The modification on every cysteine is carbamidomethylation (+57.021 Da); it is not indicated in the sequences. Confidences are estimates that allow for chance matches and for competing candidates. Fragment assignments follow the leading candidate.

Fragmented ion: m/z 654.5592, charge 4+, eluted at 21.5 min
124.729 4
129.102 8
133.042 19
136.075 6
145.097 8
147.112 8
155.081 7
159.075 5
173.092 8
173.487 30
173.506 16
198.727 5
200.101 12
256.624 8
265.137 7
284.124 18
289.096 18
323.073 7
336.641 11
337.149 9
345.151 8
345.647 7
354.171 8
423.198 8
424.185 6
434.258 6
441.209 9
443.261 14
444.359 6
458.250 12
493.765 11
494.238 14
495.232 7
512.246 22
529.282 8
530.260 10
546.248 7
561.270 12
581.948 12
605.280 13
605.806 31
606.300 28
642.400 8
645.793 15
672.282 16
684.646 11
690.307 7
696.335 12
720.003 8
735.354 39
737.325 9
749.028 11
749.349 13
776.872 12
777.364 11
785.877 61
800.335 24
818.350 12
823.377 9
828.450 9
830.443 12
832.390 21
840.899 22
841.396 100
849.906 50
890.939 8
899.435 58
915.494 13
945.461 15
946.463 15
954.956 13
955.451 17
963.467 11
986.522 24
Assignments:
  147.112 y1 +K
  434.258 y4 +SSL
  830.443 y8
  945.461 y9 +D
  605.806 y11^2 +HK
  735.354 y14^2 +GSD
  785.877 y15^2 +T
  849.906 y16^2 +Q
  899.435 y17^2 +V
  963.467 y18^2 +Q
  200.101 b2 +QA
  530.260 b6
  818.350 b8 +CQ
  129.102 y1-H2O
  776.872 y15-H2O^2
  777.364 y15-NH3^2
  840.899 y16-H2O^2
  841.396 y16-NH3^2
  890.939 y17-NH3^2
  954.956 y18-NH3^2
  284.124 b3-NH3
  354.171 b4-H2O
  441.209 b5-H2O
  512.246 b6-H2O
  672.282 b7-H2O
  800.335 b8-H2O
  145.097 int. AT-CO
  155.081 int. AT-H2O
  159.075 int. AS
  173.092 int. AT
  289.096 int. CQ
  133.042 immonium C(cam)
  946.463 y9 M+1
  955.451 y18-NH3^2 M+1
Putative peptide: QATASACQVQTGSDHKDTASHSSLK, 99%
Mods: only the fixed ones
Error: +1.4 ppm
Intensity explained: 61%
Backbone bonds with an ion: 12 of 24
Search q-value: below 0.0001
Source protein: ARF GTPase-activating protein GIT2 (Git2, Q9JLQ2)
Location: 427-451
Species: Mus musculus

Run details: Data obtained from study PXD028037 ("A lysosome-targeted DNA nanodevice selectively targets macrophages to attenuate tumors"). The sample under study is from Mus musculus. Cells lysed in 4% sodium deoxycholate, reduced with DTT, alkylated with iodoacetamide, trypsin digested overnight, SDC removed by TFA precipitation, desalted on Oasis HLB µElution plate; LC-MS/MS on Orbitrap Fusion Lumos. Enzyme used for proteolysis: trypsin. Fragmentation by HCD; spectra measured on Orbitrap Fusion Lumos.